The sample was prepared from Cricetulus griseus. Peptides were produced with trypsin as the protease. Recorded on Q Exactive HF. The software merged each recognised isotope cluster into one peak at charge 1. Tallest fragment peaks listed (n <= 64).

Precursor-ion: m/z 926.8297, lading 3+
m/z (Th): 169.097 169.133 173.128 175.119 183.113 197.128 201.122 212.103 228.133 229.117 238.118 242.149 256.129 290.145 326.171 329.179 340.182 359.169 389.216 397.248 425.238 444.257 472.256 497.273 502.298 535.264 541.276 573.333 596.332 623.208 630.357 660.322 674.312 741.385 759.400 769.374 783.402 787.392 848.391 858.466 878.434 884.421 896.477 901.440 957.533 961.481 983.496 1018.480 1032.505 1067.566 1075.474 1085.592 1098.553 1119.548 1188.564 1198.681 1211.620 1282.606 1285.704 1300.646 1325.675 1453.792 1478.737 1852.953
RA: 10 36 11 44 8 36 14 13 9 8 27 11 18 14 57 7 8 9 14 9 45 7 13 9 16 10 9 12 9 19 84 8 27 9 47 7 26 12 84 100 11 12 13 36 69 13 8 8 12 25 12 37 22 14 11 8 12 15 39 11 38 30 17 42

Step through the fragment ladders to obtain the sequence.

Precursor m/z 926.8297, charge 3+, neutral mass 2777.467 Da.

y fragments, read from the C-terminus, starting with one water and one proton (19.018):
y1 175.119: +156.101 = R
y2 290.145: +115.026 = D
y3 389.216: +99.071 = V
y4 502.298: +113.082 = L/I
y5 573.333: +71.035 = A
y6 630.357: +57.024 = G
y7 759.400: +129.043 = E
y8 858.466: +99.066 = V
y9 957.533: +99.067 = V
y10 1085.592: +128.059 = Q
y11 1198.681: +113.089 = L/I
y12 1285.704: +87.023 = S
y14 1453.792: +168.088 = tentatively A + P, order unknown
Gap from the last y ion to MH+: 1324.68 = an unresolved gap

We read the b series from the N-terminus, starting from a proton (1.007):
b2 197.128: +196.121 = tentatively P + V, order unknown
b3 326.171: +129.043 = E
b4 425.238: +99.067 = V
b ion 783.402: +358.164 = an unresolved gap
b ion 896.477: +113.075 = L/I
b ion 1098.553: +202.076 = tentatively A + M, or D + S, or T + T, order unknown
b ion 1211.620: +113.067 = L/I
b ion 1325.675: +114.055 = N

Combined: <196.121>EV<358.164>L<202.076>LN<168.088>SLQVVEGALVDR. These steps give only the mass of each gap. Read L as L or I.

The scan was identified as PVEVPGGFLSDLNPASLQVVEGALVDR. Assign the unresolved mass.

196.121: PV, 196.121 by calculation
358.164: PGGF, 358.164 by calculation
202.076: SD, 202.059 by calculation
168.088: PA, 168.090 by calculation
The whole peptide comes to 2777.460 Da, against 2777.467 measured.

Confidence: very strong, 99%
Annotated peaks: {"175.119": "y1+", "290.145": "y2+", "389.216": "y3+", "502.298": "y4+", "573.333": "y5+", "630.357": "y6+", "759.400": "y7+", "858.466": "y8+", "957.533": "y9+", "1085.592": "y10+", "1198.681": "y11+", "1285.704": "y12+", "1453.792": "y14+", "197.128": "b2+", "326.171": "b3+", "425.238": "b4+", "783.402": "b8+", "896.477": "b9+", "1098.553": "b11+", "1211.620": "b12+", "1325.675": "b13+", "741.385": "y7-H2O+", "169.133": "a2+", "169.097": "int PA", "173.128": "int LS-CO", "183.113": "int LS-H2O", "201.122": "int LS", "212.103": "int NP", "228.133": "int LN", "229.117": "int VE", "238.118": "int PAS-H2O", "242.149": "int LQ", "256.129": "int PAS", "329.179": "int SLQ", "359.169": "int PGGF", "472.256": "int PGGFL", "497.273": "int PASLQ"}